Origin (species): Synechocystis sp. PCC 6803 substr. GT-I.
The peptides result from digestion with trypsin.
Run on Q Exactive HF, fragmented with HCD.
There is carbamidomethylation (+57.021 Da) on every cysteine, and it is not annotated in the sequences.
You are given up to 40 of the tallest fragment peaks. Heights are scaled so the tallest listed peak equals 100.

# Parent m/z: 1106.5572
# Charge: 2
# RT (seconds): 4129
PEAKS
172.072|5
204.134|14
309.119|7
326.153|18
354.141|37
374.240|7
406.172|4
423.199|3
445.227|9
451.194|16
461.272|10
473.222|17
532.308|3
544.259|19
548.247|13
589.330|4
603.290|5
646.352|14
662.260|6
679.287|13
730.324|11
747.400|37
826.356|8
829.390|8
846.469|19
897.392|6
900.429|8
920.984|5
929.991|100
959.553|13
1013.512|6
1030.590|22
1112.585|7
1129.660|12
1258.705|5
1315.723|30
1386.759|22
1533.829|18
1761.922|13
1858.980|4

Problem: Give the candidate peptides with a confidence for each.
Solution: (-17.03)-QAGNPPMFAGEVALVTGGASGIGK
Match probability: 0.99

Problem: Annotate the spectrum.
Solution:
204.134: y2
374.240: y4
461.272: y5
532.308: y6
589.330: y7
646.352: y8
747.400: y9
846.469: y10
959.553: y11
1030.590: y12
1129.660: y13
1258.705: y14
1315.723: y15
1386.759: y16
1533.829: y17
1761.922: y19
1858.980: y20
929.991: y20++
354.141: b4
451.194: b5
548.247: b6
679.287: b7
826.356: b8
897.392: b9
920.984: y20-H2O++
662.260: b7-NH3
423.199: a5
172.072: internal-GN
326.153: internal-PPM
473.222: internal-PPMF
544.259: internal-PPMFA

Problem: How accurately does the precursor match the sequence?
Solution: theoretical_mz=1106.5570; error=+0.2 ppm.

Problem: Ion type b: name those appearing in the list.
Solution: b4, b5, b6, b7, b8 and b9.

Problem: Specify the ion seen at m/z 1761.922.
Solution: The ion y19 gives the peak at m/z 1761.922; it corresponds to the last 19 residues (PMFAGEVALVTGGASGIGK), charge 1+.